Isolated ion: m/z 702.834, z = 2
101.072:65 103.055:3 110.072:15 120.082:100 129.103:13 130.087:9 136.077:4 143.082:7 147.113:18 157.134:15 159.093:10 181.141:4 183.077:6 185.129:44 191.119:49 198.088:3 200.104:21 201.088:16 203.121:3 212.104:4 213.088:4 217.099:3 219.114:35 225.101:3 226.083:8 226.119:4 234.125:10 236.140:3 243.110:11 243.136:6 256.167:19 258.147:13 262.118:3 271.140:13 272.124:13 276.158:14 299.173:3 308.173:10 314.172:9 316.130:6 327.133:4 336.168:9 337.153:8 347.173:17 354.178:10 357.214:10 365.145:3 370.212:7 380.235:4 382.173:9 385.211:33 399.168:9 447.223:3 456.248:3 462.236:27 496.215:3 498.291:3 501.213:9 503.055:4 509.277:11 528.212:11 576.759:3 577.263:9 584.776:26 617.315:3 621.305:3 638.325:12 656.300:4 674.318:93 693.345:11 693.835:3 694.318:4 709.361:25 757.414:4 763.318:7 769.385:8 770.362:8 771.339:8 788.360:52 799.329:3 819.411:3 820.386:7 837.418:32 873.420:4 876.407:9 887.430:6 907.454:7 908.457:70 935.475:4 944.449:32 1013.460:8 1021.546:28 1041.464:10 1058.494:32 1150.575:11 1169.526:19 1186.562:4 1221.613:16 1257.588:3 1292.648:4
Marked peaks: 147.113 = y1 +K; 276.158 = y2 +E; 462.236 = y3 +W; 577.263 = y4 +D; 674.318 = y5 +P; 788.360 = y6 +N; 887.430 = y7 +V; 944.449 = y8 +G; 1058.494 = y9 +N; 1186.562 = y10 +Q; 1257.588 = y11 +A; 219.114 = b2 +FA; 347.173 = b3 +Q; 129.103 = y1-H2O; 130.087 = y1-NH3; 258.147 = y2-H2O; 656.300 = y5-H2O; 771.339 = y6-NH3; 1041.464 = y9-NH3; 1169.526 = y10-NH3; 584.776 = y10-H2O^2; 501.213 = b5-NH3; 191.119 = a2; 693.835 = p-H2O^2; 694.318 = p-NH3^2; 200.104 = internal-AQ; 212.104 = internal-NP; 213.088 = internal-PD; 243.110 = internal-QN; 271.140 = internal-NGV; 316.130 = internal-WE; 327.133 = internal-NPD; 399.168 = internal-PDW; 528.212 = internal-PDWE; 101.072 = imm. Q; 120.082 = imm. F; 159.093 = imm. W
Top candidate: FAQNGVNPDWEK
Certainty: 0.99
Alternatives: -
Molecular formula: C63H89N17O20
From protein: Mini-chromosome maintenance complex-binding protein (MCMBP, Q9BTE3)
Species: Homo sapiens
Precursor neutral mass: 1403.653 Da
Order not shown by the fragments: none

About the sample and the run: Material from Homo sapiens was analysed. Conditions of this sample: material: cultured cells; fraction: HILIC fraction 10. Fragmentation used: HCD.